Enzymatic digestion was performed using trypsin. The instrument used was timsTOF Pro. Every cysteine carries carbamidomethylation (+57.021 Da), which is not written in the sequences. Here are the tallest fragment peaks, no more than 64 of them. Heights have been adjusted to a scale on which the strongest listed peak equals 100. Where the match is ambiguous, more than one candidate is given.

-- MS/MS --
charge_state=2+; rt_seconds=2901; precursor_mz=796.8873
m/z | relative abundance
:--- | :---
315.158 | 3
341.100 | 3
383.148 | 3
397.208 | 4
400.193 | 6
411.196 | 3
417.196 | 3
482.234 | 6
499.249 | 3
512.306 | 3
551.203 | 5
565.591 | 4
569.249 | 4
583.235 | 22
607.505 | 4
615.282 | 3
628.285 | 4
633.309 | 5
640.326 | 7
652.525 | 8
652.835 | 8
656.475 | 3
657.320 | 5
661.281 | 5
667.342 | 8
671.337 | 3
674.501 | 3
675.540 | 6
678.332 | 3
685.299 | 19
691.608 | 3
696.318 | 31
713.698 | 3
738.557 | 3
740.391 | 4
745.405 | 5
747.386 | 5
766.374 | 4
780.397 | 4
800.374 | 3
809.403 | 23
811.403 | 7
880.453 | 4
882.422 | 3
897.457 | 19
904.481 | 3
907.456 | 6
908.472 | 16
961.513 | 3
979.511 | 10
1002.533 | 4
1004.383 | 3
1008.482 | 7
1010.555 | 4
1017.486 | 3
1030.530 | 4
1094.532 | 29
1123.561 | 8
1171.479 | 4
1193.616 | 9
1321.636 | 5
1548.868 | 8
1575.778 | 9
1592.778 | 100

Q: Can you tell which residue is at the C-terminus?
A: K = lysine.

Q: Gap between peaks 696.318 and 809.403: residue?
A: The gap equals 113.085 and corresponds to leucine or isoleucine (L/I), which has a residue mass of 113.084.

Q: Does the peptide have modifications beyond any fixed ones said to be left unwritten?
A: Yes. Mods: oxidation on M12.

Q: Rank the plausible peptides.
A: VGDQVDAVIISM[Oxidation]DSK - 0.99

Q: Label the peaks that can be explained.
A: 1592.778: p, 696.318: y6, 1094.532: y10, 809.403: y7, 583.235: y5, 897.457: b9, 908.472: y8, 979.511: y9, 1193.616: y11, 745.405: y7-CH4SO, 1010.555: b10, 1030.530: y10-CH4SO, 766.374: b8-H2O, 961.513: y9-H2O, 499.249: b5

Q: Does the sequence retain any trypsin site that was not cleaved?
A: No, none.

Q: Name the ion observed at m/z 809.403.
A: The signal at m/z 809.403 is annotated y7: the last 7 residues (IISMDSK), charge 1+.

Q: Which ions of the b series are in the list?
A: b5, b9 and b10.